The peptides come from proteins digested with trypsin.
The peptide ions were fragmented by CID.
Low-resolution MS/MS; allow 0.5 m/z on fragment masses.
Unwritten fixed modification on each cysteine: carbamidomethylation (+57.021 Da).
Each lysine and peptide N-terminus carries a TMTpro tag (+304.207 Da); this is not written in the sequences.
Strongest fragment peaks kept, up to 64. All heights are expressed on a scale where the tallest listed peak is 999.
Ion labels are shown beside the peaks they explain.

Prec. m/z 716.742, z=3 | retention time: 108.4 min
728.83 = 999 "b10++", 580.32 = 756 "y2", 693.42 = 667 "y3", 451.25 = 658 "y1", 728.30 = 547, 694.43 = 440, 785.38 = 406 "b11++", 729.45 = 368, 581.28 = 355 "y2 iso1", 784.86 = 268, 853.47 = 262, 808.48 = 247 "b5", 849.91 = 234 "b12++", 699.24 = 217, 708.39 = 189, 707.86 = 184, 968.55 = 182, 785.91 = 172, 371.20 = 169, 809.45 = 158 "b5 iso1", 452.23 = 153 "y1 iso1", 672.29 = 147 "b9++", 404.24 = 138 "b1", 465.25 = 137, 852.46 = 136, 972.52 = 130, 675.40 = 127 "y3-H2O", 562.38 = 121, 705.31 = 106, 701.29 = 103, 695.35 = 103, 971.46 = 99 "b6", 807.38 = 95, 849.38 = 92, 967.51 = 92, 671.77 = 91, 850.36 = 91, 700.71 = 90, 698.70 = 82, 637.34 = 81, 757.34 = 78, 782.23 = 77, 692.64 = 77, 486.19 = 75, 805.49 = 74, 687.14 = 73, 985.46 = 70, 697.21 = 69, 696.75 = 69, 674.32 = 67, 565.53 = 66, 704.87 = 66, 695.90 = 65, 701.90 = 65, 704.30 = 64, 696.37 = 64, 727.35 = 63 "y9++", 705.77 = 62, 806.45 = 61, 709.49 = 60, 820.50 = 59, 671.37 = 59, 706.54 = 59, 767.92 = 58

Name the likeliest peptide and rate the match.
1. VFGSLYQDQILEK | 99%

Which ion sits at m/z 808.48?
m/z 808.48 is assigned as b5, that is, the first 5 residues (VFGSL), charge 1+.

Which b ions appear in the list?
b1, b5, b6, b9, b10, b11 and b12.

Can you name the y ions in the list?
y1, y2, y3 and y9.